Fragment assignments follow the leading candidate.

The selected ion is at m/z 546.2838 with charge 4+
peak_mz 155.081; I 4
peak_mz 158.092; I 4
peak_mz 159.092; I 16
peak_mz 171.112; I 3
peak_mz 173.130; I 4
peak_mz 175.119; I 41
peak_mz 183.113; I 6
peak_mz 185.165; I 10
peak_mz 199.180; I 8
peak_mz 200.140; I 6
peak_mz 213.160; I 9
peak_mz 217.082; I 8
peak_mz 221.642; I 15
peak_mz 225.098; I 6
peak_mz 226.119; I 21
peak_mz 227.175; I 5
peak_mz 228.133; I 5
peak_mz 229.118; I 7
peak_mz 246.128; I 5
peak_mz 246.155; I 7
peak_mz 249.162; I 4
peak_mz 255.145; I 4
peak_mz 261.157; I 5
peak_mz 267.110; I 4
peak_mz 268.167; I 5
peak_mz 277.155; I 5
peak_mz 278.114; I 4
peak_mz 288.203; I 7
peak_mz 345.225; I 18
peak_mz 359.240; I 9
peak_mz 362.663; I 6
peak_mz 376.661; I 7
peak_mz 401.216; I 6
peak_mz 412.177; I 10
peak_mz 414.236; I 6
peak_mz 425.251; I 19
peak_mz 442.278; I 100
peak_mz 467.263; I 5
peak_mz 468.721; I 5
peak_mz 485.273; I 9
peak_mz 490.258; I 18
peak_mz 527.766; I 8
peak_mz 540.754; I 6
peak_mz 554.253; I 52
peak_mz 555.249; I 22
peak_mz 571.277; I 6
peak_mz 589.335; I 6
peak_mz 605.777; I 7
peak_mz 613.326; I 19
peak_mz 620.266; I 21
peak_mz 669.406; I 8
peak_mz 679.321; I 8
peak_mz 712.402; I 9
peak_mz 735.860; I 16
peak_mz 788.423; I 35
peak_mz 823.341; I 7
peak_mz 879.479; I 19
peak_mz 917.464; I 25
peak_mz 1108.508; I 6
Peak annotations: 158.092 y1-NH3, 159.092 W immonium, 175.119 y1, 246.155 y2, 359.240 y3, 414.236 int GDKL, 467.263 b5-H2O, 485.273 b5, 527.766 y8^2+, 571.277 y9^2+, 613.326 b6, 679.321 y11^2+, 712.402 b7, 735.860 y12^2+, 788.423 y6, 917.464 y7
Interpretation: AGDKLQVLDTSHEGWWLAR, 0.99
Molecular formula: C98H148N28O29
Intensity explained: 31%
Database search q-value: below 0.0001
Neutral mass: 2181.106 Da

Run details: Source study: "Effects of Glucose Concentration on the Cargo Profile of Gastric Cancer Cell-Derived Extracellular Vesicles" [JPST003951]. The specimen is from Mus musculus. The study asks how glucose availability shapes the cargo of extracellular vesicles released by gastric cancer cells. GAN-KP mouse gastric cancer cells were cultured in normal glucose, high glucose or long-term high glucose (a model of chronic diabetes), and EVs from the conditioned media were profiled by proteomics and transcriptomics. Sample conditions: strain: GAN-KP gastric cancer cells; material: extracellular vesicles from conditioned medium. Proteins were proteolysed with trypsin. Source instrument: Q Exactive.